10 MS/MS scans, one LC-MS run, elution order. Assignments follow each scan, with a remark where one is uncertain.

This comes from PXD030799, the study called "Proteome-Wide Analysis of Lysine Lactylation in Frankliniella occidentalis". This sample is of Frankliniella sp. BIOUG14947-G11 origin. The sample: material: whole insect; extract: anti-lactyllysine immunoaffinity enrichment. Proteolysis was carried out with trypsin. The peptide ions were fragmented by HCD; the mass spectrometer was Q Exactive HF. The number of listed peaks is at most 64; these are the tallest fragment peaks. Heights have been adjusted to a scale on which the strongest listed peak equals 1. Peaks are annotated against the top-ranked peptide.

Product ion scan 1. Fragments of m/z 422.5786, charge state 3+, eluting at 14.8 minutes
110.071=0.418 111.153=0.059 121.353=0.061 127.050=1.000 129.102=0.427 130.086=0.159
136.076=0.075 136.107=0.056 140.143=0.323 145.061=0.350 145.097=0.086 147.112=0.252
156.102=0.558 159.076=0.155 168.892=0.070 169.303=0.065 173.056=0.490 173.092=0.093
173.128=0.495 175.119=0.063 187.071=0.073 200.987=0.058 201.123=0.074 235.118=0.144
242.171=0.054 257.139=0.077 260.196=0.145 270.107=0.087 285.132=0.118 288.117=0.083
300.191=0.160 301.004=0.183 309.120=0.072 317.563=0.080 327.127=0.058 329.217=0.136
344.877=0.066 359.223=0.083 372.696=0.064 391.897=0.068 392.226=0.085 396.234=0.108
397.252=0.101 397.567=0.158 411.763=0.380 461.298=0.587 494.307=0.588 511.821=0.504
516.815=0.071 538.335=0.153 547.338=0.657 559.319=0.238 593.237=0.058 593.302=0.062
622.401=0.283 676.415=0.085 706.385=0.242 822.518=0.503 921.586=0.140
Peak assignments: 147.112 = y1 +K; 260.196 = y2 +L; 397.252 = y3 +H; 494.307 = y4 +P; 622.401 = y5 +K; 822.518 = y6 +K(+72.02); 411.763 = y6++; 921.586 = y7 +V; 461.298 = y7++; 511.821 = y8++ +T; 547.338 = y9++ +A; 173.056 = b2 +GD; 129.102 = y1-H2O; 130.086 = y1-NH3; 538.335 = y9-H2O++; 327.127 = b4-H2O; 145.061 = a2; 145.097 = int AT-CO; 159.076 = int DA-CO; 173.092 = int AT; 173.128 = int TV-CO; 187.071 = int DA; 201.123 = int TV; 235.118 = int PH; 270.107 = int DAT-H2O; 288.117 = int DAT; 300.191 = int VK(+72.02); 329.217 = int K(+72.02)K; 110.071 = imm. H
Match: GDATVK(+72.02)KPHLK (prob. 90%)
Precursor error: +0.0 ppm
Protein: Large ribosomal subunit protein eL33 (LOC113211907, A0A6J1SZG9)

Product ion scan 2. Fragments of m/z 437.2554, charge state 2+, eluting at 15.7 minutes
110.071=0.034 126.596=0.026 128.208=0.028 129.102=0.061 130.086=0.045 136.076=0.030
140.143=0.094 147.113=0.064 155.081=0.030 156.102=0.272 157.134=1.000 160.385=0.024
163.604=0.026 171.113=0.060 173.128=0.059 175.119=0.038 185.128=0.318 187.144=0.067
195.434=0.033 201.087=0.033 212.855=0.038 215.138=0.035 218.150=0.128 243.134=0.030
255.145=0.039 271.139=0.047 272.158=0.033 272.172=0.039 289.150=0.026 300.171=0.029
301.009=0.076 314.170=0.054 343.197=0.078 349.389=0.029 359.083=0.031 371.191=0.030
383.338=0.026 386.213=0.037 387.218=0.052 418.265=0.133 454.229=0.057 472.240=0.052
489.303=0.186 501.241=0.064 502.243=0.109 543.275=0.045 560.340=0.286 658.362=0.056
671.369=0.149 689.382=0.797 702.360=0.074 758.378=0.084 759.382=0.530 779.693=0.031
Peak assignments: 147.113 = y1 +K; 218.150 = y2 +A; 418.265 = y3 +K(+72.02); 489.303 = y4 +A; 560.340 = y5 +A; 689.382 = y6 +E; 185.128 = b2 +AI; 314.170 = b3 +E; 129.102 = y1-H2O; 130.086 = y1-NH3; 272.158 = y5-NH3++; 671.369 = y6-H2O; 157.134 = a2; 201.087 = int EA; 215.138 = int IE-CO; 243.134 = int IE; 343.197 = int AAK(+72.02); 472.240 = int EAAK(+72.02)
Match: AIEAAK(+72.02)AK (prob. 90%)
Precursor error: -0.6 ppm

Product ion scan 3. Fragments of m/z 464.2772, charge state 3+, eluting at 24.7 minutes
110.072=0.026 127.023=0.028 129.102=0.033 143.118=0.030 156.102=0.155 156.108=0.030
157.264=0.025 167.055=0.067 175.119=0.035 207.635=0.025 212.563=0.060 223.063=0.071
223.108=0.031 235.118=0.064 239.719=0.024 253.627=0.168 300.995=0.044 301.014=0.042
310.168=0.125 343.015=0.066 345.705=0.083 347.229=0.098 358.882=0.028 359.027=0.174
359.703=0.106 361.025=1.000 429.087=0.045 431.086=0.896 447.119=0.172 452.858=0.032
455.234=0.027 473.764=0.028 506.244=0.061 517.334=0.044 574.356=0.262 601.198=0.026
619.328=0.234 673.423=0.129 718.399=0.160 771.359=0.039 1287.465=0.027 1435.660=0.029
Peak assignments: 347.229 = y2 +K(+72.02)K; 517.334 = y4 +AV; 574.356 = y5 +G; 673.423 = y6 +V; 506.244 = b4; 253.627 = b4++; 619.328 = b5 +L; 310.168 = b5++; 718.399 = b6 +V; 359.703 = b6++; 129.102 = y1-H2O; 110.072 = imm. H
Match: HRPDLVVGAVK(+72.02)K (prob. 75%); HRPDLVVGAVKK(+72.02) (prob. 15%)
Protein: Aldo-keto reductase family 1 member B1 (LOC113211961, A0A6J1SZR3)

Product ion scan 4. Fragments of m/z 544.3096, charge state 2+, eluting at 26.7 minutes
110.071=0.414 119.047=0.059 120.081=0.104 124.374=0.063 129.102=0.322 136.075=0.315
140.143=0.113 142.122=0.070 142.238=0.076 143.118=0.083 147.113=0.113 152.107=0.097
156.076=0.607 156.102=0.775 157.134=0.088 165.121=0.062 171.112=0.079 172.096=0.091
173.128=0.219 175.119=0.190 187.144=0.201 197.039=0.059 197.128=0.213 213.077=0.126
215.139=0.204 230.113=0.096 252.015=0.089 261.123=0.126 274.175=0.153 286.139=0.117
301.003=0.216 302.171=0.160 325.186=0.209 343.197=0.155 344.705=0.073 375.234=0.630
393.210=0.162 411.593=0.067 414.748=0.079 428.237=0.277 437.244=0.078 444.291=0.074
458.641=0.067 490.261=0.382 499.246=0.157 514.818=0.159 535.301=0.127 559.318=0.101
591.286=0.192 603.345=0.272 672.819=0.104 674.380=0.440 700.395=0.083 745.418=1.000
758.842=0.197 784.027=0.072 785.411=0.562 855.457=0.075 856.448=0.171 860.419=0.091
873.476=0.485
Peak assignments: 175.119 = y1 +R; 375.234 = y2 +K(+72.02); 490.261 = y3 +D; 603.345 = y4 +L; 674.380 = y5 +A; 745.418 = y6 +A; 873.476 = y7 +Q; 437.244 = y7++; 215.139 = b2 +LT; 343.197 = b3 +Q; 856.448 = y7-NH3; 428.237 = y7-H2O++; 197.128 = b2-H2O; 325.186 = b3-H2O; 187.144 = a2; 535.301 = precursor-H2O++; 230.113 = int TQ
Match: LTQAALDK(+72.02)R (prob. 90%)
Precursor error: +1.2 ppm
Protein: Histone deacetylase (LOC113203698, A0A6J1RZI2)

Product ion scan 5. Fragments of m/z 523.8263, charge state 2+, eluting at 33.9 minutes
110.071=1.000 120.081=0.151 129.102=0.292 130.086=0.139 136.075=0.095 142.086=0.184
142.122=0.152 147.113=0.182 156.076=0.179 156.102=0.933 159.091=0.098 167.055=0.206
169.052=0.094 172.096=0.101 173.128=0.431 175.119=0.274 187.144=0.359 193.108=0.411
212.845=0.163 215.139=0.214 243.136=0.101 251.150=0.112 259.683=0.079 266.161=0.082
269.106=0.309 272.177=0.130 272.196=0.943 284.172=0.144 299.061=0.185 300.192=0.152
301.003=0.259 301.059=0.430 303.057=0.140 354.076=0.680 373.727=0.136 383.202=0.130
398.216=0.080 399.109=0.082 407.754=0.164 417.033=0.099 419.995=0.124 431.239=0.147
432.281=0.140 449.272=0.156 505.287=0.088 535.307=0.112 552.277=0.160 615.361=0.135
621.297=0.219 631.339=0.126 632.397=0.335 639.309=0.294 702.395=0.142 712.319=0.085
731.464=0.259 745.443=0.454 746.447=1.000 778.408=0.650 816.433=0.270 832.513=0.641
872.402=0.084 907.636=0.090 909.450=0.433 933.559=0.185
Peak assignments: 147.113 = y1 +K; 432.281 = y4 +ALT; 632.397 = y5 +K(+72.02); 731.464 = y6 +V; 832.513 = y7 +T; 933.559 = y8 +T; 215.139 = b2 +LT; 129.102 = y1-H2O; 130.086 = y1-NH3; 407.754 = y7-H2O++; 187.144 = a2
Match: LTTVK(+72.02)ALTK (prob. 90%)
Precursor error: -0.3 ppm

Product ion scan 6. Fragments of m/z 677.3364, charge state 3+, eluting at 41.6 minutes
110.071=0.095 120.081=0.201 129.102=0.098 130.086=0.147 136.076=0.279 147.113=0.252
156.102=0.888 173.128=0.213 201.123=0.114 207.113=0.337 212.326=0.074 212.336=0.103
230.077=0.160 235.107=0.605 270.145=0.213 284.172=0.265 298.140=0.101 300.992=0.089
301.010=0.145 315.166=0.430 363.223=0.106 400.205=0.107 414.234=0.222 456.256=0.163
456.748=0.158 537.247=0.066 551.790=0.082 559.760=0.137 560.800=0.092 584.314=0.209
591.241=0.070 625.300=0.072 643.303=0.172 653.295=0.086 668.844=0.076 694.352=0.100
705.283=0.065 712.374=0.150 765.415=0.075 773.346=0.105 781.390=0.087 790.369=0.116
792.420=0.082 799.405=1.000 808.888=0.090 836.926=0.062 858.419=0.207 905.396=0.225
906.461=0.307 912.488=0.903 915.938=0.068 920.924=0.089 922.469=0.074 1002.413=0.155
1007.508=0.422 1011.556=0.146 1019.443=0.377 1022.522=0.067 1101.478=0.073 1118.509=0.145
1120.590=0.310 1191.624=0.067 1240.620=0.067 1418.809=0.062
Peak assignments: 147.113 = y1 +K; 284.172 = y2 +H; 456.256 = y4 +TA; 584.314 = y5 +Q; 712.374 = y6 +Q; 799.405 = y7 +S; 400.205 = y7++; 912.488 = y8 +L; 456.748 = y8++; 1011.556 = y9 +V; 1240.620 = y11 +DN; 694.352 = y12++ +F; 808.888 = y14++ +ND; 858.419 = y15++ +V; 315.166 = b2 +K(+72.02)N; 414.234 = b3 +V; 643.303 = b5 +ND; 790.369 = b6 +F; 905.396 = b7 +D; 1019.443 = b8 +N; 1118.509 = b9 +V; 559.760 = b9++; 129.102 = y1-H2O; 130.086 = y1-NH3; 781.390 = y7-H2O; 298.140 = b2-NH3; 625.300 = b5-H2O; 773.346 = b6-NH3; 1002.413 = b8-NH3; 1101.478 = b9-NH3; 173.128 = a1; 201.123 = int LS; 230.077 = int ND; 110.071 = imm. H; 120.081 = imm. F
Match: K(+72.02)NVNDFDNVLSQQTAHK (prob. 40%)

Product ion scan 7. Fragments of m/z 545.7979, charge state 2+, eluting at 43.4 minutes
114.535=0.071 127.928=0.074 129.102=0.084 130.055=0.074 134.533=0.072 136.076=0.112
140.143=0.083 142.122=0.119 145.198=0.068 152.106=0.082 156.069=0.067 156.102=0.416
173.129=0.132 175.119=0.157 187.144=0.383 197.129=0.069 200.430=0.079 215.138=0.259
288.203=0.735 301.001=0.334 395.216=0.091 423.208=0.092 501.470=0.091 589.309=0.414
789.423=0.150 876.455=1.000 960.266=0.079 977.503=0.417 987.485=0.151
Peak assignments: 175.119 = y1 +R; 288.203 = y2 +L; 589.309 = y4 +WD; 789.423 = y5 +K(+72.02); 395.216 = y5++; 876.455 = y6 +S; 977.503 = y7 +T; 215.138 = b2 +LT; 197.129 = b2-H2O; 187.144 = a2
Match: LTSK(+72.02)WDLR (prob. 90%)
Precursor error: -0.6 ppm

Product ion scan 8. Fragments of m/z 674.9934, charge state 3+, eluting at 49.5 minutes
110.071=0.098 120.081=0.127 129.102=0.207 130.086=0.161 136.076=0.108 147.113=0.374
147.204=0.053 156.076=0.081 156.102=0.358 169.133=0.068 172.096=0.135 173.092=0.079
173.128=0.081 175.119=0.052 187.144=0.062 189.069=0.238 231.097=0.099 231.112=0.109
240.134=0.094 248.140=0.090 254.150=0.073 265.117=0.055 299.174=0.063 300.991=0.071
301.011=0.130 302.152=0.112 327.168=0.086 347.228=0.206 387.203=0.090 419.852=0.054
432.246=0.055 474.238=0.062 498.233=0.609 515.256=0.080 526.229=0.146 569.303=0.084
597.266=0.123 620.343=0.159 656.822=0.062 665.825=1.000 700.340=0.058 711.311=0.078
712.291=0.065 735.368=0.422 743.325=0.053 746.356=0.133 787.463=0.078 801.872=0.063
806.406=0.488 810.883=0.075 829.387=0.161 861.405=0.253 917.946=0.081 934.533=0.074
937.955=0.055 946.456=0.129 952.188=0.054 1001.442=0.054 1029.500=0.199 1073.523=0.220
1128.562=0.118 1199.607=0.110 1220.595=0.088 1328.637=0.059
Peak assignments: 147.113 = y1 +K; 432.246 = y4 +DGI; 569.303 = y5 +H; 700.340 = y6 +M; 829.387 = y7 +E; 1029.500 = y8 +K(+72.02); 515.256 = y8++; 1128.562 = y9 +V; 1199.607 = y10 +A; 1328.637 = y11 +E; 746.356 = y12++ +Y; 810.883 = y13++ +E; 861.405 = y14++ +T; 917.946 = y15++ +L; 946.456 = y16++ +G; 189.069 = b2 +MG; 302.152 = b3 +L; 129.102 = y1-H2O; 130.086 = y1-NH3; 801.872 = y13-H2O++; 110.071 = imm. H; 136.076 = imm. Y
Match: MGLTEYEAVK(+72.02)EMHDGIK (prob. 90%)
Precursor error: +7.2 ppm
Protein: arginine kinase (LOC113213340, A0A9C6WRU5)

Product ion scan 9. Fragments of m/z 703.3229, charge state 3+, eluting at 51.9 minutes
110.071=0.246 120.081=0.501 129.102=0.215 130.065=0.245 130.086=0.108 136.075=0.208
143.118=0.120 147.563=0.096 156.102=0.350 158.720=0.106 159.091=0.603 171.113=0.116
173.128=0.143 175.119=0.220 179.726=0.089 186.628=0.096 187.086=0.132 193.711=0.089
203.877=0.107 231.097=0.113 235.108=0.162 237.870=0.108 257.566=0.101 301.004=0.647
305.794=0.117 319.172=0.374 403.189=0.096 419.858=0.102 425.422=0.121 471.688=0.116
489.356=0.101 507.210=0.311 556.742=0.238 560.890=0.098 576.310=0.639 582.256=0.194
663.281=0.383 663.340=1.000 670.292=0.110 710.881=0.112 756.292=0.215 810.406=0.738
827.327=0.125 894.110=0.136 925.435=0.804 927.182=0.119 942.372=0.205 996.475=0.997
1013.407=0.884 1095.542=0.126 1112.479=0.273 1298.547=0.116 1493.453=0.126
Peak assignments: 175.119 = y1 +R; 319.172 = y3 +GS; 576.310 = y5 +GK(+72.02); 663.340 = y6 +S; 810.406 = y7 +F; 925.435 = y8 +D; 996.475 = y9 +A; 1095.542 = y10 +V; 756.292 = b6; 942.372 = b7 +W; 471.688 = b7++; 1013.407 = b8 +A; 507.210 = b8++; 1112.479 = b9 +V; 556.742 = b9++; 1298.547 = b11 +AD; 143.118 = int AV-CO; 171.113 = int AV; 231.097 = int TE; 235.108 = int FS; 110.071 = imm. H; 120.081 = imm. F; 159.091 = imm. W
Match: WDHSTEWAVADFSGK(+72.02)GSR (prob. 90%)
Precursor error: +3.5 ppm

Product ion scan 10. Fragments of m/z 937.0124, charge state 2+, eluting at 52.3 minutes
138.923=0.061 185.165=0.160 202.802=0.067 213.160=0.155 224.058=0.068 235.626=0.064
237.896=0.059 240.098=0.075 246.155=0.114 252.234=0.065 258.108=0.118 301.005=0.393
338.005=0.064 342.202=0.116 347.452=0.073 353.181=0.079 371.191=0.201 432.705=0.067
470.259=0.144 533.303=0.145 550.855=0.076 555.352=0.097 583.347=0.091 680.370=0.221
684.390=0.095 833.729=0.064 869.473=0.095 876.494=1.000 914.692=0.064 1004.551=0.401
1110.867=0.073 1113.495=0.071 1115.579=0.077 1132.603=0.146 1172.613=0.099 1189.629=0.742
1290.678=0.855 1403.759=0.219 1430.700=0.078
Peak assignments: 246.155 = y2 +AR; 533.303 = y4 +SK(+72.02); 680.370 = y5 +F; 876.494 = y7 +PV; 1004.551 = y8 +Q; 1132.603 = y9 +Q; 1189.629 = y10 +G; 1290.678 = y11 +T; 1403.759 = y12 +L; 213.160 = b2 +VL; 342.202 = b3 +E; 470.259 = b4 +Q; 583.347 = b5 +L; 684.390 = b6 +T; 869.473 = b8 +GQ; 1115.579 = y9-NH3; 1172.613 = y10-NH3; 185.165 = a2; 555.352 = a5; 240.098 = int EQ-H2O; 258.108 = int EQ; 353.181 = int LEQ-H2O; 371.191 = int LEQ
Match: VLEQLTGQQPVFSK(+72.02)AR (prob. 90%)
Precursor error: -0.1 ppm
Protein: 60S ribosomal protein L11 (LOC113208398, A0A6J1SJL9)